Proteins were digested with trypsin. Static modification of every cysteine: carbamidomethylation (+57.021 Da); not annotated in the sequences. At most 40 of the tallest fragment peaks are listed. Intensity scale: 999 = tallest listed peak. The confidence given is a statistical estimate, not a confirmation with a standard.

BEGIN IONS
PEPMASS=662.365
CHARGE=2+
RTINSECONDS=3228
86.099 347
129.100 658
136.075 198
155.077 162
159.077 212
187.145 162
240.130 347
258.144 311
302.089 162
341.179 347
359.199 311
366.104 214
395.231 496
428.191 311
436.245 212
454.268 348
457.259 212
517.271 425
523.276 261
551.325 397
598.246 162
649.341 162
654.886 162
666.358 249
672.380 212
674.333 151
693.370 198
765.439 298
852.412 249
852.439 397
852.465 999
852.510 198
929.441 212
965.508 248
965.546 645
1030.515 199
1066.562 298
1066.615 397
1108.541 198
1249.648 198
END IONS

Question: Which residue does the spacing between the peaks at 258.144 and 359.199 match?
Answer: A residue mass of 101.048, that of threonine (T), matches the observed gap of 101.055.

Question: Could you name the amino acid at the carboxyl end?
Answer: Lysine, symbol K.

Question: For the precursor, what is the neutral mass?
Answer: M = (m/z − 1.00728) × 2 = 1322.715 Da.

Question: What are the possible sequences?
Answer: GTVTLSVDGVTFK
Confidence in the match: high, 99%
Other contenders: -

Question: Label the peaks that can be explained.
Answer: 395.231 y3, 551.325 y5, 666.358 y6, 852.439 y8, 965.546 y9, 1066.562 y10, 159.077 b2, 258.144 b3, 359.199 b4, 1249.648 y12-17, 240.130 b3-18, 341.179 b4-18, 454.268 b5-18, 86.099 imm. L/I